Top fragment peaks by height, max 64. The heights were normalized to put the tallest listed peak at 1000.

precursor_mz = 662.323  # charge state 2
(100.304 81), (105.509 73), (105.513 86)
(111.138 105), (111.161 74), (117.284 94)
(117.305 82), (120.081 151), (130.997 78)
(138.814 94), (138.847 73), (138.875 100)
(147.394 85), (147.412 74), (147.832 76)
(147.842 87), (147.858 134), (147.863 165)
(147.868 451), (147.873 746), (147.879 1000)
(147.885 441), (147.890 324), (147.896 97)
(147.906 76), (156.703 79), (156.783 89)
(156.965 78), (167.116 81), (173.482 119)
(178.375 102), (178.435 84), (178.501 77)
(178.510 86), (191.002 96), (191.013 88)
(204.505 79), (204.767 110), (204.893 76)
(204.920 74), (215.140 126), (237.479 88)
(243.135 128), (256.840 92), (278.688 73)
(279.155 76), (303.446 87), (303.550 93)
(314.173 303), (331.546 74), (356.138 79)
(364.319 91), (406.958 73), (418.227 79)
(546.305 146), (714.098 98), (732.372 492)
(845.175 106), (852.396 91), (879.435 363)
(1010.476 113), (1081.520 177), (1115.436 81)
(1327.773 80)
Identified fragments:
  546.305 y_5
  732.372 y_7 +AD
  879.435 y_8 +F
  1010.476 y_9 +M
  1081.520 y_10 +A
  243.135 b_2 +LE
  314.173 b_3 +A
  215.140 a_2
  120.081 Imm-F
Assignment: LEAMFADGTVNR, probability 90%
Modified residues: none; Intensity explained: 21%; Bond coverage: 5 of 11; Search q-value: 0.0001; Source protein: Small ribosomal subunit protein uS2 (rpsB, Q72DQ5); Protein positions: 117-128; Measured neutral mass: 1322.631 Da

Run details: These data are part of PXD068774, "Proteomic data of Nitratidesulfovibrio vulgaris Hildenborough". The sample was taken from Nitratidesulfovibrio vulgaris str. Hildenborough. Cleaved with trypsin. MS instrument: Orbitrap Fusion | fragmentation: HCD.